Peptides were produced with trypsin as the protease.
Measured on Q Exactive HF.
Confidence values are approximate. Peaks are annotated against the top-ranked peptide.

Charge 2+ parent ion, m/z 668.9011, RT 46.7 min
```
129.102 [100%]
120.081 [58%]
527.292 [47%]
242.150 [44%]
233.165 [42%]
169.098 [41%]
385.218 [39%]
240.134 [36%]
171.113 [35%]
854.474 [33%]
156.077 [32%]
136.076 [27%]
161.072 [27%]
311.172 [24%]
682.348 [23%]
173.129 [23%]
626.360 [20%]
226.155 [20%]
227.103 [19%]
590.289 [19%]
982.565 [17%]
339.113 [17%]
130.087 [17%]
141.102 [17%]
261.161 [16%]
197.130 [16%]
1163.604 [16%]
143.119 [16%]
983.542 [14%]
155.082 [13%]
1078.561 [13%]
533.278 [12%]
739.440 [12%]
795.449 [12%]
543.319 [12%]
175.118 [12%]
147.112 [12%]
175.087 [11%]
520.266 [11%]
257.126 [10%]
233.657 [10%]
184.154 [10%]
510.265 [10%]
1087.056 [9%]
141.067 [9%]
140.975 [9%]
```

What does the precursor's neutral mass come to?
(m/z − 1.00728) × 2 = 1335.788 Da.

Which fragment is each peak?
y1 +R 175.118; y5 527.292; y6 +V 626.360; y7 +I 739.440; y8 +D 854.474; y9 +K 982.565; b2 +VA 171.113; b3 +A 242.150; y5-NH3 510.265; a2 143.119

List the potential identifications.
VAALKDIVPPSAR (confidence 99%)

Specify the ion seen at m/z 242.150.
m/z 242.150: b3, the first 3 residues (VAA), charge 1+.

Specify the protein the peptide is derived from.
Mitochondrial import receptor protein (Aud_008378, A0A8H3P2E4, Aspergillus udagawae), residues 59 to 71 (shared; other genes: 2).

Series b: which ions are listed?
b2 and b3.

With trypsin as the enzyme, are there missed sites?
Missed after K5; count 1.